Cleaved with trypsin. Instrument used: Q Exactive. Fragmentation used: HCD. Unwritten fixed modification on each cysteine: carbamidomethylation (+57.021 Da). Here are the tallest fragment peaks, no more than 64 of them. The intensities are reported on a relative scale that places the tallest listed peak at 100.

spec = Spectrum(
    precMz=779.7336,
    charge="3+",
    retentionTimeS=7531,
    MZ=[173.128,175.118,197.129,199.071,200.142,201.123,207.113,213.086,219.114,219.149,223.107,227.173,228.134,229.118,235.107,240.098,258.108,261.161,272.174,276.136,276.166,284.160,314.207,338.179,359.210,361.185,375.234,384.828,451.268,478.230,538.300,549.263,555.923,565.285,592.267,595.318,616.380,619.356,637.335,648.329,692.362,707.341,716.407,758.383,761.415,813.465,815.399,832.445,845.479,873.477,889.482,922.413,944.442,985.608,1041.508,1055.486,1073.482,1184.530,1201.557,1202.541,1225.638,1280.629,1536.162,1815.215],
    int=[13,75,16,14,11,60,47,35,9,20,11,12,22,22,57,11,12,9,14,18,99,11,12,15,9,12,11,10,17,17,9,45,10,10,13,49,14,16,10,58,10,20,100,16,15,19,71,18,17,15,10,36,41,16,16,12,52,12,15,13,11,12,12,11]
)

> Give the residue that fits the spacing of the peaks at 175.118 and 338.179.
Spacing 163.061 -> tyrosine (Y), residue mass 163.063.

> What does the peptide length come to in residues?
It has 20 residues.

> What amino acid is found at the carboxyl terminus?
Arginine, symbol R.

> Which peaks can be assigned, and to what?
175.118 y1
207.113 a2
235.107 b2
314.207 internal-LSL
338.179 y2
451.268 y3
538.300 y4
592.267 y10-H2O^2
595.318 y5
707.341 y12^2
758.383 y6
815.399 y7
944.442 y8
1055.486 y9-H2O
1073.482 y9
1184.530 y10-NH3
1201.557 y10

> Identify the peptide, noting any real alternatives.
SFFQTLSLLVQEEGYGSLYR (prob. 99%)

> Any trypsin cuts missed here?
No missed cleavages.